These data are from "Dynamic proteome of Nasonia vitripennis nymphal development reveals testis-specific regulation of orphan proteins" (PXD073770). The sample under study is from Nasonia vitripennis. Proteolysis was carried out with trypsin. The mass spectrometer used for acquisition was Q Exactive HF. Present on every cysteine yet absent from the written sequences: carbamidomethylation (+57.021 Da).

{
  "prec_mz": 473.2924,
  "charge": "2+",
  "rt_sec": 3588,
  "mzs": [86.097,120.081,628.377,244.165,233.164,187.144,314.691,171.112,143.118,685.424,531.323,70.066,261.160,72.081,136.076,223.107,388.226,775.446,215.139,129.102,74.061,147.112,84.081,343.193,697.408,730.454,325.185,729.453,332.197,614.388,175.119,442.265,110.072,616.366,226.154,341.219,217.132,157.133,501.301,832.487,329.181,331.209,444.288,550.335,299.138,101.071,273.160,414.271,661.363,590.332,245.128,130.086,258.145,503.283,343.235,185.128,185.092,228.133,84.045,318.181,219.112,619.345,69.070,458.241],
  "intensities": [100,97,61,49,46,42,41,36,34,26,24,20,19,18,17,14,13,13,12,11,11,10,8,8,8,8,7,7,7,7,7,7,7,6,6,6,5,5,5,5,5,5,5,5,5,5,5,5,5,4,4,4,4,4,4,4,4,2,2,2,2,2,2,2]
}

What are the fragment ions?
147.112: y1 +K, 244.165: y2 +P, 343.235: y3 +V, 414.271: y4 +A, 501.301: y5 +S, 614.388: y6 +L, 685.424: y7 +A, 832.487: y8 +F, 261.160: b2 +IF, 332.197: b3 +A, 129.102: y1-H2O, 130.086: y1-NH3, 226.154: y2-H2O, 233.164: a2, 143.118: internal AV-CO, 157.133: internal AL-CO, 171.112: internal AV, 185.128: internal AL, 219.112: internal FA, 258.145: internal SAV, 70.066: immonium P, 72.081: immonium V, 84.081: immonium K-NH3, 86.097: immonium L/I, 120.081: immonium F

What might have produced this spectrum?
IFALSAVPK
P(correct): 99%

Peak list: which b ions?
b2 and b3.